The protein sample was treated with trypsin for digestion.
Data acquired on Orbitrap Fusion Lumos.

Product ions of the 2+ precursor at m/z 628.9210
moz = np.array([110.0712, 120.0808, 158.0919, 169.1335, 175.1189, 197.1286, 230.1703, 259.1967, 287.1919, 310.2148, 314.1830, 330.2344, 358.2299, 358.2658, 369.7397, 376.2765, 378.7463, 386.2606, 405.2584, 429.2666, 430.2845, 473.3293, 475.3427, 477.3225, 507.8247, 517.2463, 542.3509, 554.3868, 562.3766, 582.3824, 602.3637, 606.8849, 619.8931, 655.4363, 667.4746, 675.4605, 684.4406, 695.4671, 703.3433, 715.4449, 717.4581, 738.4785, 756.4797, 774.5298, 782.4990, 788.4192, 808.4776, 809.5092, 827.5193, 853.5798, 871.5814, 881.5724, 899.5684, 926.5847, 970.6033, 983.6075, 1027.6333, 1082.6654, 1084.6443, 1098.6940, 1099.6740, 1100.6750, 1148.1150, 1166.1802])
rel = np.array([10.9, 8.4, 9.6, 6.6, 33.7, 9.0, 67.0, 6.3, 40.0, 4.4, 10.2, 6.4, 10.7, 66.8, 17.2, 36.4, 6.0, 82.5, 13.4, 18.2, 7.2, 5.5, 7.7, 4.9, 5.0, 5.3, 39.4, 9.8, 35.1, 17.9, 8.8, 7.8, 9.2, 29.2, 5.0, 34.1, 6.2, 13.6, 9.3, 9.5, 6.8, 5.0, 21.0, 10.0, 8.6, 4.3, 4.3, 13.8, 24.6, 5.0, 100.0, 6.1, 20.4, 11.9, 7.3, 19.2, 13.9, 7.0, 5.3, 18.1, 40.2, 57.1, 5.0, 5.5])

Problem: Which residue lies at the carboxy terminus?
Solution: Lysine, K.

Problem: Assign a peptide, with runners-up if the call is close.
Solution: [TMT6plex]-GVPVISVK[TMT6plex] [confident]

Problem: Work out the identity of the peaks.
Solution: 376.2765 -> y1, 475.3427 -> y2, 562.3766 -> y3, 675.4605 -> y4, 774.5298 -> y5, 871.5814 -> y6, 287.1919 -> b1, 386.2606 -> b2, 582.3824 -> b4, 695.4671 -> b5, 782.4990 -> b6, 881.5724 -> b7, 853.5798 -> y6-H2O, 259.1967 -> a1, 358.2658 -> a2, 554.3868 -> a4, 667.4746 -> a5, 169.1335 -> int VP-CO, 197.1286 -> int VP, 310.2148 -> int PVI, 230.1703 -> tag ion
Further peaks fit a co-eluting peptide: [TMT6plex]-GAALITAVGVR (2+), giving 175.1189 -> y1, 358.2299 -> b2, 429.2666 -> b3, 542.3509 -> b4, 602.3637 -> y6, 655.4363 -> b5, 715.4449 -> y7, 756.4797 -> b6, 827.5193 -> b7, 899.5684 -> y9, 926.5847 -> b8, 970.6033 -> y10, 983.6075 -> b9